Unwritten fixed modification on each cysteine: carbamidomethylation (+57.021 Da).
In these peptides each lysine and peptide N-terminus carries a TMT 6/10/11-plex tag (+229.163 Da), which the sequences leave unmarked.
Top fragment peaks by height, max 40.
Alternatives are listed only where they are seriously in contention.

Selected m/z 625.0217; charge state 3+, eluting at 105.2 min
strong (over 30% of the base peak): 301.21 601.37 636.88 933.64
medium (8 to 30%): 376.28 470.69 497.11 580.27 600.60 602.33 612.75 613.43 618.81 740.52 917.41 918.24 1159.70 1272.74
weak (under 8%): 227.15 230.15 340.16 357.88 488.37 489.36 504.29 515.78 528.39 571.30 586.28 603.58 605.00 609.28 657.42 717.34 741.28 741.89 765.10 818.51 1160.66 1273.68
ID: GSVLMTDPEIPQK
Probability correct: 99%
PTMs: only the fixed ones | Calculated monoisotopic mass: 1872.0432 Da | Mass error: +0.0 ppm | Bond coverage: 9 of 12 | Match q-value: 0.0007 | Protein: Uridine kinase (PAPYR_9417, A0ABQ8UFN3) | Residues: 47-59 | Protein's organism: Paratrimastix pyriformis | Order not shown by the fragments: G1-L4
Identified fragments: 376.28 y1 | 504.29 y2 | 601.37 y3 | 301.21 y3(2+) | 357.88 y4(2+) | 470.69 y6(2+) | 528.39 y7(2+) | 586.28 b4 | 717.34 b5 | 818.51 b6 | 933.64 b7 | 515.78 b8(2+) | 1159.70 b9 | 580.27 b9(2+) | 1272.74 b10 | 636.88 b10(2+) | 571.30 b9-H2O(2+) | 740.52 b12-H2O(2+) | 602.33 y3 iso1 | 1160.66 b9 iso1 | 1273.68 b10 iso1

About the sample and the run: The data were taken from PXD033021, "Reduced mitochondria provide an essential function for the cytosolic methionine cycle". The sample analysed here came from Paratrimastix pyriformis. Recorded for this sample: material: cells; tmt channels: differential centrifugation subcellular fractions (LOPIT). Proteins were proteolysed with trypsin. Spectra were acquired by CID fragmentation; the instrument was Orbitrap Fusion. The fragment scans are low resolution (about ±0.5 m/z).